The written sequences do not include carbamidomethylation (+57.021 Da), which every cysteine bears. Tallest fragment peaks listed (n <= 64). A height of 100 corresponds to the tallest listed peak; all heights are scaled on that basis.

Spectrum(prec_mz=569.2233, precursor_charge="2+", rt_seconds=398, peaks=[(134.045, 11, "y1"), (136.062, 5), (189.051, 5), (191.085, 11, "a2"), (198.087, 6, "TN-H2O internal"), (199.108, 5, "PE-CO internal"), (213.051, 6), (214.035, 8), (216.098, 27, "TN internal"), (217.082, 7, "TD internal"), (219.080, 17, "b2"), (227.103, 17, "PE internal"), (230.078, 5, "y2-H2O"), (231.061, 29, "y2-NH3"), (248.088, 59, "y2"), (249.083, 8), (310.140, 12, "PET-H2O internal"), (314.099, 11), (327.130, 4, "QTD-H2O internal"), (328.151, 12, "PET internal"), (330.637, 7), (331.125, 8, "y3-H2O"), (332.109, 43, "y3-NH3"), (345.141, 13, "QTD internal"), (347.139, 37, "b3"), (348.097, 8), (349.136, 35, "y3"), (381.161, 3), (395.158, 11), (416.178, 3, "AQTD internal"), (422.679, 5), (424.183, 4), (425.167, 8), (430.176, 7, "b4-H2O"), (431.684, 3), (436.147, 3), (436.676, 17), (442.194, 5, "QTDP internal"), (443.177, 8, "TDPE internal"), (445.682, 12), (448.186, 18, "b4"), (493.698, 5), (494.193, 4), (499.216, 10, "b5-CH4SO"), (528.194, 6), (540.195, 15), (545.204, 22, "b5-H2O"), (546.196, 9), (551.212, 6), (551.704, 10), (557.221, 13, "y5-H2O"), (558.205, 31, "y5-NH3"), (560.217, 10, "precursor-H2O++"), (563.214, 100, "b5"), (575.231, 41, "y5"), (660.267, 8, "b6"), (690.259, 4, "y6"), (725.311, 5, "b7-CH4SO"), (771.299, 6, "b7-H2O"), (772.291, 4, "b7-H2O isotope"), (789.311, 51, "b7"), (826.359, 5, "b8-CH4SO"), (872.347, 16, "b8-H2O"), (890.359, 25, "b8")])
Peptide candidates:
- M(+15.99)AQTDPETND, confident
Calculated monoisotopic mass: 1136.4292 Da
Explained intensity: 81%
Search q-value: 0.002
Residues whose order the peaks leave open: M1-A2

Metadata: Organism: Homo sapiens. Recorded for this sample: strain: A375; material: melanoma cells; extract: MHC class I immunopeptides (mild acid elution); method: Orbitrap Astral, data dependent acquisition. The peptides were analyzed without enzymatic digestion. Fragmentation type: HCD.